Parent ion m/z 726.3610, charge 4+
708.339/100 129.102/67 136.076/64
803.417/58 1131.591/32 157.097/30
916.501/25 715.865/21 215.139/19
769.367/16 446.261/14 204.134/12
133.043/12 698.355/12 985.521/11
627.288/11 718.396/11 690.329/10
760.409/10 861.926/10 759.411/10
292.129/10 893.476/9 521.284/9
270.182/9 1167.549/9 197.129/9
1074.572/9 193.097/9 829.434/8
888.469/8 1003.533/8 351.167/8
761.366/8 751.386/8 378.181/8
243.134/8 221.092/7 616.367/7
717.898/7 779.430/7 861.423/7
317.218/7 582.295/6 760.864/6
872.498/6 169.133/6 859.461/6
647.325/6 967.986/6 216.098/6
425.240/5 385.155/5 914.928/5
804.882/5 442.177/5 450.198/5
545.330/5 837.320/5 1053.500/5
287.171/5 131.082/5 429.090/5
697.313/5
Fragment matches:
378.18	y3 +AC[+57.0215]K
761.37	y13 2+
804.88	y14 2+ +S
914.93	y16 2+ +GY
157.10	b1 +[+43.0058]-I
270.18	b2 +L
521.28	b4 +NH
803.42	b7 +PGQ
916.50	b8 +I
1003.53	b9 +S
1074.57	b10 +A
1131.59	b11 +G
985.52	b9-H2O
129.10	a1
169.13	int. PV-CO
193.10	int. GY-CO
197.13	int. PV
216.10	int. SAG
221.09	int. GY
292.13	int. AGY
425.24	int. PVID
133.04	immonium C(cam)
136.08	immonium Y
What it could be: {"[+43.0058]-ILNHPGQISAGYSPVIDC[+57.0215]HTAHIAC[+57.0215]K": "good"}
Precursor mass error: +4.6 ppm; Share of listed intensity explained: 49%; From protein: Elongation factor 1-alpha 2 (EEF1A2, Q05639); Species: Homo sapiens; Precursor neutral mass: 2901.415 Da

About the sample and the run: The sample under study is from Homo sapiens. Conditions of this sample: clinical group: histologically normal; time: adult; material: CD4+ T cells; extract: basic reversed-phase peptide fractionation; method: basic reversed-phase fractionation, LTQ Orbitrap Velos; fraction: 14. Fragmented by HCD.